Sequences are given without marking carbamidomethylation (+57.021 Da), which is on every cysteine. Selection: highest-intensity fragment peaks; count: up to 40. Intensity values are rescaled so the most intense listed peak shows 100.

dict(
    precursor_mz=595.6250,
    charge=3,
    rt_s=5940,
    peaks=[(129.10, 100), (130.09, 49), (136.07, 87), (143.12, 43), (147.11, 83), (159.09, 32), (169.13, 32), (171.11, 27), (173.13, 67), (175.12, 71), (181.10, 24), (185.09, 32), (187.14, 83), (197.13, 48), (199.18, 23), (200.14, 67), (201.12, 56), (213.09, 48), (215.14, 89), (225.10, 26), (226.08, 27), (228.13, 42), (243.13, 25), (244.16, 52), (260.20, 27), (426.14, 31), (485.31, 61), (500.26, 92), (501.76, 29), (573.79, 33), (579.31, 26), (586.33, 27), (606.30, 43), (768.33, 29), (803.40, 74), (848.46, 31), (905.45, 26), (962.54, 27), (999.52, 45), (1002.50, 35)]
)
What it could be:
1. QNMSIPDPVSHGDFLK 90%
Modified residues: none
Formula: C78H121N21O25S
Calculated monoisotopic mass: 1783.8563 Da
Explained intensity: 33%
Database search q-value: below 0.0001
Protein: Tripartite motif containing 16 (trim16, A0A671XPR1)
Protein positions: 418-433
Measured neutral mass: 1783.853 Da
Annotation: 147.11 (y(1)), 260.20 (y(2)), 579.31 (y(5)), 803.40 (y(7)), 999.52 (y(9)), 500.26 (y(9)^2+), 606.30 (y(11)^2+), 129.10 (y(1)-18), 130.09 (y(1)-17), 225.10 (b(2)-18), 226.08 (b(2)-17), 768.33 (b(7)-18)

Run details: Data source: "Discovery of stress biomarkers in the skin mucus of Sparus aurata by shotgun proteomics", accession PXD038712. The sample was sourced from Sparus aurata. Recorded for this sample: material: skin mucus; treatment: repeated net-handling. The digestion used trypsin. MS used: Q Exactive.